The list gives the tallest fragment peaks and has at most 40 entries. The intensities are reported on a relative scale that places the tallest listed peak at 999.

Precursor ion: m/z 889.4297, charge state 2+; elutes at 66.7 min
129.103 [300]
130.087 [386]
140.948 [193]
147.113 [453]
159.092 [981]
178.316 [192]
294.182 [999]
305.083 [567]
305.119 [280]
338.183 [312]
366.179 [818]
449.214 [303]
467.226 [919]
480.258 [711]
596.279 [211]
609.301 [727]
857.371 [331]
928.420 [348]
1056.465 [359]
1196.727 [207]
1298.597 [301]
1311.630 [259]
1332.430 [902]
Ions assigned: 147.113 y1; 294.182 y2; 480.258 y3; 609.301 y4; 1311.630 y10; 366.179 b3; 467.226 b4; 857.371 b7; 928.420 b8; 1056.465 b9; 1298.597 b11; 129.103 y1-H2O; 130.087 y1-NH3; 449.214 b4-H2O; 596.279 b5-H2O; 338.183 a3; 159.092 immonium W
Candidate: (fo)-LSHTFNEAQIEWFK
How sure: 0.55
Runners-up: LS(fo)HTFNEAQIEWFK 0.20; LSHT(fo)FNEAQIEWFK 0.05
The site of the modification is ambiguous.

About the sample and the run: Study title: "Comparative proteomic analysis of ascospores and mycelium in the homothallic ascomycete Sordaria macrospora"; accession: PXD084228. Species sampled: Sordaria macrospora. Conditions of this sample: genotype: wild type; medium: SWG medium. Digest: trypsin. Peptides were fragmented with HCD and the spectra were recorded on Q Exactive HF.